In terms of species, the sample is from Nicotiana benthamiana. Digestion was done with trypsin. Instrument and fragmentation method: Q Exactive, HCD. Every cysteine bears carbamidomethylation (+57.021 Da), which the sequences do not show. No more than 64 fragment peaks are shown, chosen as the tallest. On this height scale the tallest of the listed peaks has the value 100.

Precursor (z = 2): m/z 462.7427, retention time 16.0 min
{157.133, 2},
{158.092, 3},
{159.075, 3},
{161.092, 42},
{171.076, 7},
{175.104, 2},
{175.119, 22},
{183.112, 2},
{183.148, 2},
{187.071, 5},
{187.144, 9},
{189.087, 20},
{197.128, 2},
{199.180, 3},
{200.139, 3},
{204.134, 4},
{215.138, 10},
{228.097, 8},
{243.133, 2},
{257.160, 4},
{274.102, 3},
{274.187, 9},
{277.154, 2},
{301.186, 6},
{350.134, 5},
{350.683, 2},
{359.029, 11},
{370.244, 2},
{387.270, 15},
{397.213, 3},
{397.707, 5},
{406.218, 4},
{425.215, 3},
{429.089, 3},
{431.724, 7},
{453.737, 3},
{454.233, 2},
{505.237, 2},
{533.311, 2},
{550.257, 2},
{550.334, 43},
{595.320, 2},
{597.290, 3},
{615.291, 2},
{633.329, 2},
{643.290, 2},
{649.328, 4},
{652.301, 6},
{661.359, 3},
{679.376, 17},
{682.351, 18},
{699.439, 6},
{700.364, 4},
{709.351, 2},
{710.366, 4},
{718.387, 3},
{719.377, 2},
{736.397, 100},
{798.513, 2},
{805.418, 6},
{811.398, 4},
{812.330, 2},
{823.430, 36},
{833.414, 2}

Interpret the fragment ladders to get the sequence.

A neutral mass of 923.471 Da follows from the precursor at m/z 462.7427 with charge 2+.

Reading from the C-terminal end, the y series starts at water plus a proton (19.018):
y1 175.119: +156.101 = R
y2 274.187: +99.068 = V
y3 387.270: +113.083 = L/I
y4 550.334: +163.064 = Y
y5 679.376: +129.042 = E
y6 736.397: +57.021 = G
y7 823.430: +87.033 = S
What is left from the last y ion to MH+: 101.05 = T

Match: TSGEYLVR, calculated mass 923.471 Da. The ladders do not distinguish L from I.

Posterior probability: 99%
Fragment annotation:
  736.397 y6
  550.334 y4
  161.092 a2
  823.430 y7
  175.119 y1
  189.087 b2
  679.376 y5
  387.270 y3
  274.187 y2
  228.097 b3-H2O
  171.076 b2-H2O
  805.418 y7-H2O
  350.134 GEY internal
  187.071 GE internal
  257.160 y2-NH3
  274.102 SGE internal
  453.737 parent-H2O^2
  159.075 GE-CO internal
  661.359 y5-H2O
  158.092 y1-NH3
  718.387 y6-H2O
  533.311 y4-NH3
  454.233 parent-NH3^2
  719.377 y6-NH3
  277.154 YL internal
  370.244 y3-NH3